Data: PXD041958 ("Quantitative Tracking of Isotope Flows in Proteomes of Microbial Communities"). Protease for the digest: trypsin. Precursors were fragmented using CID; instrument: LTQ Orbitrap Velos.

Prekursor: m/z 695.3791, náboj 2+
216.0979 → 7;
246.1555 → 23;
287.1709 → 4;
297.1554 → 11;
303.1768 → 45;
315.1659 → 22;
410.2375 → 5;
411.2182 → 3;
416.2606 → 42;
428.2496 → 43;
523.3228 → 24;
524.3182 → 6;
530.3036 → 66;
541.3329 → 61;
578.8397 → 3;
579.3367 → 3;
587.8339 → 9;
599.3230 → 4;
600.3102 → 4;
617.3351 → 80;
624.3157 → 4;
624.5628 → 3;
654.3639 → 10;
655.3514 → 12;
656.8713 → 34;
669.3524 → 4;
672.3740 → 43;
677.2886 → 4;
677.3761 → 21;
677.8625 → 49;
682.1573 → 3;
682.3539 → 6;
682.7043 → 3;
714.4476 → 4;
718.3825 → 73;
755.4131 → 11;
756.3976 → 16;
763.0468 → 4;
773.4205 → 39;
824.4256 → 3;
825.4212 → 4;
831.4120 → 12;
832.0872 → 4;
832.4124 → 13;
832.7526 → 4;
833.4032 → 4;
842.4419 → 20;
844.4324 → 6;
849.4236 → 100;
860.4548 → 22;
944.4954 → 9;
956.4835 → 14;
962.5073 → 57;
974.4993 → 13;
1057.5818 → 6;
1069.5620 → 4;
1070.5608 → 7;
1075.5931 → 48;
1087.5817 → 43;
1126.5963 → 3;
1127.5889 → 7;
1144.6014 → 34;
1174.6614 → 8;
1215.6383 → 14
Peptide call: NTVLIMTSNLGAR, probability 99%
Precursor mass error: -0.7 ppm | Bond coverage: 11 of 12 | Observed mass: 1388.744 Da | Stretches of unproven order: N1-T2
Fragment ions:
  216.0979 b2
  246.1555 y2
  287.1709 a3
  297.1554 b3-H2O
  303.1768 y3
  315.1659 b3
  410.2375 b4-H2O
  416.2606 y4
  428.2496 b4
  523.3228 b5-H2O
  530.3036 y5
  541.3329 b5
  587.8339 y11(2+)
  599.3230 y6-H2O
  600.3102 y6-NH3
  617.3351 y6
  654.3639 b6-H2O
  655.3514 b6-NH3
  672.3740 b6
  718.3825 y7
  755.4131 b7-H2O
  756.3976 b7-NH3
  773.4205 b7
  831.4120 y8-H2O
  842.4419 b8-H2O
  849.4236 y8
  860.4548 b8
  944.4954 y9-H2O
  956.4835 b9-H2O
  962.5073 y9
  974.4993 b9
  1057.5818 y10-H2O
  1069.5620 b10-H2O
  1070.5608 b10-NH3
  1075.5931 y10
  1087.5817 b10
  1126.5963 b11-H2O
  1144.6014 b11
  1174.6614 y11
  1215.6383 b12